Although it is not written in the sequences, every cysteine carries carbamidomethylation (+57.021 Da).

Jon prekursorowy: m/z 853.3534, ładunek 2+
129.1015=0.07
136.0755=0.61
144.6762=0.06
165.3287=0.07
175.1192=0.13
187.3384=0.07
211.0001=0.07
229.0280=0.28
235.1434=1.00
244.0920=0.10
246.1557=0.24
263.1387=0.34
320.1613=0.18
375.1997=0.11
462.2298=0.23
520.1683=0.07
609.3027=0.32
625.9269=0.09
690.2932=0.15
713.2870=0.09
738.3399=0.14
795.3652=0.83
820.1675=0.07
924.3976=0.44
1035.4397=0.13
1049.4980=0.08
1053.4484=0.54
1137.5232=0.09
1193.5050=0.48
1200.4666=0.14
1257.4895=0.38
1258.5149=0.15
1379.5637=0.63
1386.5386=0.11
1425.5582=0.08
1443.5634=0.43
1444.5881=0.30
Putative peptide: YVGEGM[Oxidation]EEGEFSEAR (99%)
Modified residues: oxidation on M6; Elemental formula: C71H104N18O29S; Precursor error: -0.9 ppm; Intensity explained: 83%; Termini: one end was not made by the enzyme
Explained peaks: y1 (175.1192); y2 (246.1557); y3 (375.1997); y4 (462.2298); y5 (609.3027); y6 (738.3399); y7 (795.3652); y8 (924.3976); y9 (1053.4484); y10 (1200.4666); y11 (1257.4895); y12 (1386.5386); y13 (1443.5634); b2 (263.1387); b3 (320.1613); y9-H2O (1035.4397); y11-CH4SO (1193.5050); y13-CH4SO (1379.5637); y13-H2O (1425.5582); y13-H2O++ (713.2870); a2 (235.1434); internal GEG (244.0920); immonium Y (136.0755)

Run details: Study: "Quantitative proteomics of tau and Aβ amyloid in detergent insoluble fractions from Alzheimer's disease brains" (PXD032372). The sample analysed here came from Homo sapiens. Sample conditions: material: frontal cortex; clinical group: Alzheimer's disease. Enzyme used for proteolysis: trypsin. The instrument in this experiment was Orbitrap Eclipse; ions were fragmented by HCD.